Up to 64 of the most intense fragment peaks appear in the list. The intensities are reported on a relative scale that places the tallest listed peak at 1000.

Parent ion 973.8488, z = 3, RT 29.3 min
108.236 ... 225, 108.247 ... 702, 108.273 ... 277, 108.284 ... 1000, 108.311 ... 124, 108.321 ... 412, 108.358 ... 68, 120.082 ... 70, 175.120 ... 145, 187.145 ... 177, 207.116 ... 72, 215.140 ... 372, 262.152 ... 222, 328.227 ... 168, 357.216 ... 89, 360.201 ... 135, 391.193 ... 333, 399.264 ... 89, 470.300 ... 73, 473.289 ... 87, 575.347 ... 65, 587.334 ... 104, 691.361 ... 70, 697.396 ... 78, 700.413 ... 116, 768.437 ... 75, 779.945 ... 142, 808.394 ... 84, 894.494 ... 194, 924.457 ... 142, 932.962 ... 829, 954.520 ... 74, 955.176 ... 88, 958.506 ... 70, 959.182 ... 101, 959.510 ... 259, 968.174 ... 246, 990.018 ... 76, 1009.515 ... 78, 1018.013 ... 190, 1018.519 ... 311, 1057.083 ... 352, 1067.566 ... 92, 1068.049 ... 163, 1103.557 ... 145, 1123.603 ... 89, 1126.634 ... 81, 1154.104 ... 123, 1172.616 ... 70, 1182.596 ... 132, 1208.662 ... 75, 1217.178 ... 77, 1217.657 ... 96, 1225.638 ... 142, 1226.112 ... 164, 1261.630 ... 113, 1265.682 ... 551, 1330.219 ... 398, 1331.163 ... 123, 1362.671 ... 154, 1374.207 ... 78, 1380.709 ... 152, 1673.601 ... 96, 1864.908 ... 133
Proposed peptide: TLLAASGTAVGLPAGQMGNSEVGHLNIGAGR
Match confidence: 90%
Elemental formula: C123H207N39O41S
Calculated mass: 2918.5032 Da
Precursor error: +7.3 ppm
Intensity explained: 34%
Cleavages seen: 14 of 30
Protein match: 2,3-bisphosphoglycerate-independent phosphoglycerate mutase (gpmI, A0A8S0X310)
Fragment assignments:
108.236 ... 225 "?", 108.247 ... 702 "?", 108.273 ... 277 "?", 108.284 ... 1000 "?", 108.311 ... 124 "?", 108.321 ... 412 "?", 108.358 ... 68 "?", 120.082 ... 70 "?", 175.120 ... 145 "y1", 187.145 ... 177 "a2", 207.116 ... 72 "?", 215.140 ... 372 "b2", 262.152 ... 222 "?", 328.227 ... 168 "b3", 357.216 ... 89 "?", 360.201 ... 135 "y4", 391.193 ... 333 "?", 399.264 ... 89 "b4", 470.300 ... 73 "b5", 473.289 ... 87 "y5", 575.347 ... 65 "?", 587.334 ... 104 "y6", 691.361 ... 70 "?", 697.396 ... 78 "b8-H2O", 700.413 ... 116 "y7", 768.437 ... 75 "b9-H2O", 779.945 ... 142 "?", 808.394 ... 84 "?", 894.494 ... 194 "y9", 924.457 ... 142 "y19-NH3^2", 932.962 ... 829 "y19^2", 954.520 ... 74 "?", 955.176 ... 88 "?", 958.506 ... 70 "?", 959.182 ... 101 "?", 959.510 ... 259 "?", 968.174 ... 246 "precursor-NH3^3", 990.018 ... 76 "?", 1009.515 ... 78 "y21-NH3^2", 1018.013 ... 190 "y21^2", 1018.519 ... 311 "y21^2 iso1", 1057.083 ... 352 "?", 1067.566 ... 92 "y22^2", 1068.049 ... 163 "?", 1103.557 ... 145 "?", 1123.603 ... 89 "?", 1126.634 ... 81 "?", 1154.104 ... 123 "?", 1172.616 ... 70 "?", 1182.596 ... 132 "?", 1208.662 ... 75 "?", 1217.178 ... 77 "?", 1217.657 ... 96 "?", 1225.638 ... 142 "?", 1226.112 ... 164 "?", 1261.630 ... 113 "?", 1265.682 ... 551 "?", 1330.219 ... 398 "?", 1331.163 ... 123 "?", 1362.671 ... 154 "?", 1374.207 ... 78 "?", 1380.709 ... 152 "y14", 1673.601 ... 96 "?", 1864.908 ... 133 "y19"

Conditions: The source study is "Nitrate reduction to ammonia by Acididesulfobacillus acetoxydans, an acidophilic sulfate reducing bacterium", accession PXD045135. The material is from Acididesulfobacillus acetoxydans. Experimental condition: strain: DSM 29876; material: cells; medium: anoxic basal medium with glycerol and yeast extract; time: mid-exponential phase; treatment: nitrate as electron acceptor (20 mM nitrate). Peptides were produced with trypsin as the protease. Spectra from Orbitrap Exploris 480, fragmentation method HCD.